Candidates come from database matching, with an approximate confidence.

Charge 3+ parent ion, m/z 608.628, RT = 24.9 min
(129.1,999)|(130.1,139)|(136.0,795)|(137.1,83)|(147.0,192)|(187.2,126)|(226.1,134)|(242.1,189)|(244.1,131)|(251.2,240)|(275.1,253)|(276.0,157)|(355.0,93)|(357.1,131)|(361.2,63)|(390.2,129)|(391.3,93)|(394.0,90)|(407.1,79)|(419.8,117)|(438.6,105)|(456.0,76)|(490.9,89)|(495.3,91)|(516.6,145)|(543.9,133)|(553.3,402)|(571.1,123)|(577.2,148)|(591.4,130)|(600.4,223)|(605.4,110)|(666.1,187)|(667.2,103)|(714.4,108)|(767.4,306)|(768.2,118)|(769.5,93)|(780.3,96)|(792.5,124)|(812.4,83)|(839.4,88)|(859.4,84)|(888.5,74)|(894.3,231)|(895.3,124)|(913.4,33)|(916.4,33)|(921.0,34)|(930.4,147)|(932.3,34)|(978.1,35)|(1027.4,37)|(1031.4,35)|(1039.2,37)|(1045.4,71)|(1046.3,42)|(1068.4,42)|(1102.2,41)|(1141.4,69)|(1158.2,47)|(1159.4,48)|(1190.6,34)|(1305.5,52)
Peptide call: LKDYDGSDYTIYDKK
Est. probability: 99%
PTMs: none
Elemental formula: C82H122N18O29
Theoretical neutral mass: 1822.8625 Da
Matched intensity: 51%
Backbone bonds with an ion: 9 of 14
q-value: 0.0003
Neutral mass: 1822.862 Da
Stretches of unproven order: L1-K2, Y4-S7, T10-I11
Ion assignments:
(129.1,999) y1-H2O|(130.1,139) unassigned|(136.0,795) immonium Y|(137.1,83) unassigned|(147.0,192) y1|(187.2,126) unassigned|(226.1,134) unassigned|(242.1,189) b2|(244.1,131) unassigned|(251.2,240) unassigned|(275.1,253) y2|(276.0,157) unassigned|(355.0,93) unassigned|(357.1,131) b3|(361.2,63) unassigned|(390.2,129) y3|(391.3,93) unassigned|(394.0,90) unassigned|(407.1,79) unassigned|(419.8,117) unassigned|(438.6,105) b8-H2O^2|(456.0,76) unassigned|(490.9,89) unassigned|(495.3,91) unassigned|(516.6,145) unassigned|(543.9,133) unassigned|(553.3,402) y4|(571.1,123) unassigned|(577.2,148) unassigned|(591.4,130) unassigned|(600.4,223) unassigned|(605.4,110) unassigned|(666.1,187) unassigned|(667.2,103) unassigned|(714.4,108) unassigned|(767.4,306) y6|(768.2,118) y6 M+1|(769.5,93) unassigned|(780.3,96) unassigned|(792.5,124) unassigned|(812.4,83) unassigned|(839.4,88) b14^2|(859.4,84) unassigned|(888.5,74) unassigned|(894.3,231) b8|(895.3,124) b8 M+1|(913.4,33) y7-NH3|(916.4,33) unassigned|(921.0,34) unassigned|(930.4,147) y7|(932.3,34) unassigned|(978.1,35) unassigned|(1027.4,37) y8-H2O|(1031.4,35) unassigned|(1039.2,37) unassigned|(1045.4,71) y8|(1046.3,42) y8 M+1|(1068.4,42) unassigned|(1102.2,41) unassigned|(1141.4,69) b10-NH3|(1158.2,47) unassigned|(1159.4,48) unassigned|(1190.6,34) unassigned|(1305.5,52) unassigned

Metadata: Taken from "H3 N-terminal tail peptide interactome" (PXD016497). Origin (species): Xenopus laevis. Conditions of this sample: material: egg extract; extract: biotinylated H3.3 N-terminal tail peptide pull-down, streptavidin beads. The proteins underwent trypsin digestion. How were the spectra acquired? On Orbitrap Fusion, using HCD. Expect fragment mass errors of up to 0.5 m/z.